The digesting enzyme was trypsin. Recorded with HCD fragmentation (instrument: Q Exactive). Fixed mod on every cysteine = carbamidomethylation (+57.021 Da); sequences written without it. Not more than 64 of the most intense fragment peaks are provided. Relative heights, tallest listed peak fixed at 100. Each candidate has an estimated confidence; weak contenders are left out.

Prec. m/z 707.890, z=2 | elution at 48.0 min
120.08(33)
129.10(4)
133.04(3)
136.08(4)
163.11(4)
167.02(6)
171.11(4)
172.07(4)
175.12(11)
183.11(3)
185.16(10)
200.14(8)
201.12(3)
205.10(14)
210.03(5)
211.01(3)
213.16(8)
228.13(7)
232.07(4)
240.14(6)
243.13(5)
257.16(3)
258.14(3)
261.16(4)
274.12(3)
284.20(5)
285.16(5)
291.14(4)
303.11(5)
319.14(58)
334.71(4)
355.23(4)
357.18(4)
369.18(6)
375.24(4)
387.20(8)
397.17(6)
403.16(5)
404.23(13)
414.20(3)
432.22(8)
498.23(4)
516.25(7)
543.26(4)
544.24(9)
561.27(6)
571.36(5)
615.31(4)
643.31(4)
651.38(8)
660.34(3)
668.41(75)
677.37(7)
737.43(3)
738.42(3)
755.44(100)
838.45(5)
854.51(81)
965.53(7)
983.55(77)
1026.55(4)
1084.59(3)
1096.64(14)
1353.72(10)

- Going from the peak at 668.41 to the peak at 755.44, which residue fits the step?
  Delta = 87.03; match: serine (S) (residue mass 87.03).

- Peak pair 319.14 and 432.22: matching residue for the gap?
  The interval measures 113.08 and matches leucine or isoleucine (L/I), residue mass 113.08.

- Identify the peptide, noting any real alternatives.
  FGNLEVSPPVTVR, probability 0.99

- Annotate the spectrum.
  175.12 (y1+), 375.24 (y3+), 571.36 (y5+), 668.41 (y6+), 334.71 (y6++), 755.44 (y7+), 854.51 (y8+), 983.55 (y9+), 1096.64 (y10+), 205.10 (b2+), 319.14 (b3+), 432.22 (b4+), 561.27 (b5+), 660.34 (b6+), 257.16 (y2-NH3+), 651.38 (y6-NH3+), 737.43 (y7-H2O+), 738.42 (y7-NH3+), 543.26 (b5-H2O+), 544.24 (b5-NH3+), 643.31 (b6-NH3+), 291.14 (a3+), 404.23 (a4+), 172.07 (int(GN)), 183.11 (int(VT-H2O)), 200.14 (int(NL-CO)), 201.12 (int(VT)), 228.13 (int(NL)), 243.13 (int(LE)), 285.16 (int(GNL)), 357.18 (int(NLE)), 120.08 (Imm-F)

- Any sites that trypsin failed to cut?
  The peptide contains none.

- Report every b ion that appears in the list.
  b2, b3, b4, b5 and b6.